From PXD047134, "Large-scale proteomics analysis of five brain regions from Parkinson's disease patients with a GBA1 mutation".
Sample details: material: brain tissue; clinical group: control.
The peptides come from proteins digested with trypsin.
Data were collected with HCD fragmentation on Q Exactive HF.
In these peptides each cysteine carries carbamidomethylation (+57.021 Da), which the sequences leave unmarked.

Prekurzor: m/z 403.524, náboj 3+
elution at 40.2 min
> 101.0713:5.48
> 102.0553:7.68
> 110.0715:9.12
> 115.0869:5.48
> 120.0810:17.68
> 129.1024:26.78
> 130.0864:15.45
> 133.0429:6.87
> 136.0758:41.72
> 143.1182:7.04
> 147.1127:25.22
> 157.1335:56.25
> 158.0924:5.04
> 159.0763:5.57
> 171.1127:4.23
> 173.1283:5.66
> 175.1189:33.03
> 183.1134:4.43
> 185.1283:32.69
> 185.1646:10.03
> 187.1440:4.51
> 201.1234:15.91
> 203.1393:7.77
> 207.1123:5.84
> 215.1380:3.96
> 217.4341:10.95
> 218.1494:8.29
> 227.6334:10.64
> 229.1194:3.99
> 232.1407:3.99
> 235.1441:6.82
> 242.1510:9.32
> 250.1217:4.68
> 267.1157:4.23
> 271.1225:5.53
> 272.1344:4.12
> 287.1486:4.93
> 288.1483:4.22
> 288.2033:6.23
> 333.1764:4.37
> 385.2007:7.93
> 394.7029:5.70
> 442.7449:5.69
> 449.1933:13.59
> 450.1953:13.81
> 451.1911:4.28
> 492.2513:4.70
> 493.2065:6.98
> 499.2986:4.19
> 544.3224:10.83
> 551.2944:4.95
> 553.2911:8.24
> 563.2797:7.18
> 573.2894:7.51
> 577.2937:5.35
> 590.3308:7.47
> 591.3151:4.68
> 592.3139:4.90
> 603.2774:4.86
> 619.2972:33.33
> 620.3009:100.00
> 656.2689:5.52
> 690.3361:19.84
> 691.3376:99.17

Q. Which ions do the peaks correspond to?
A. 147.1127: y1, 218.1494: y2, 333.1764: y3, 493.2065: y4, 656.2689: y5, 288.1483: b2, 385.2007: b3, 553.2911: b5, 129.1024: y1-H2O, 130.0864: y1-NH3, 201.1234: y2-NH3, 271.1225: b2-NH3, 133.0429: immonium C(cam), 136.0758: immonium Y

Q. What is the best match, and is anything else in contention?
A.
#1 MRPPAYCDAK | secure, 99%

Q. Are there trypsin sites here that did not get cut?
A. None.

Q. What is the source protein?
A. Annexin A6 (ANXA6, P08133), residues 90 to 99.

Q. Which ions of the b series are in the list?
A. b2, b3 and b5.